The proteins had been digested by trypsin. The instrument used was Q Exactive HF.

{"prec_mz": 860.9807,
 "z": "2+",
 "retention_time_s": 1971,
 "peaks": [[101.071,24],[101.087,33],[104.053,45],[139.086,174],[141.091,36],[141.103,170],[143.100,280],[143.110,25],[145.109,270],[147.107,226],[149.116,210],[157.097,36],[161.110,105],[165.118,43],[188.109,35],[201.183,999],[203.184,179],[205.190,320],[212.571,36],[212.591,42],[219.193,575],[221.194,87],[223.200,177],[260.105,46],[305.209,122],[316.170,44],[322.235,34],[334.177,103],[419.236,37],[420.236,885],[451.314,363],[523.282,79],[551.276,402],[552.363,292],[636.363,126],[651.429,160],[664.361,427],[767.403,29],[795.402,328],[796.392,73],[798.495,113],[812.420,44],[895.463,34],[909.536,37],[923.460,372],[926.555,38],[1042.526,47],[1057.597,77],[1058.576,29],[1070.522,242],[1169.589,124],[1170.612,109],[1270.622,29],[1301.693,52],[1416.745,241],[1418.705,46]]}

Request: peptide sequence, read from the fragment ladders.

From precursor m/z 860.9807 and charge 2+, the neutral mass comes to 1719.947 Da.

In the y series, reading runs from the C-terminus and begins at water plus a proton (19.018):
y1 451.314: +432.296 = K(+304.21)
y2 552.363: +101.049 = T
y3 651.429: +99.066 = V
y4 798.495: +147.066 = F
y5 926.555: +128.060 = Q
y6 1057.597: +131.042 = M
Spacing between the final y ion and MH+: 663.36 = residues not identified by this step

Start at 1.007 (a proton) and follow the b series from the N-terminus:
b1 420.236: +419.229 = D with the terminal +304.21
b2 551.276: +131.040 = M
b3 664.361: +113.085 = L/I
b4 795.402: +131.041 = M
b5 923.460: +128.058 = Q
b6 1070.522: +147.062 = F
b7 1169.589: +99.067 = V
From: last b ion; to: whole peptide (MH+ - H2O); difference: 533.35 = possibly K(+304.21) + T

Peptide: (+304.21)-DMLMQFVTK(+304.21) | calculated mass: 1719.951 Da. Telling L from I takes more than these masses.

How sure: 99%
Assigned peaks: [(451.314, "y1"), (552.363, "y2"), (651.429, "y3"), (798.495, "y4"), (926.555, "y5"), (1057.597, "y6"), (420.236, "b1"), (551.276, "b2"), (664.361, "b3"), (795.402, "b4"), (923.460, "b5"), (1070.522, "b6"), (1169.589, "b7"), (909.536, "y5-NH3"), (523.282, "a2"), (636.363, "a3"), (767.403, "a4"), (895.463, "a5"), (1042.526, "a6"), (260.105, "int MQ"), (101.071, "imm Q"), (104.053, "imm M"), (305.209, "intact tag")]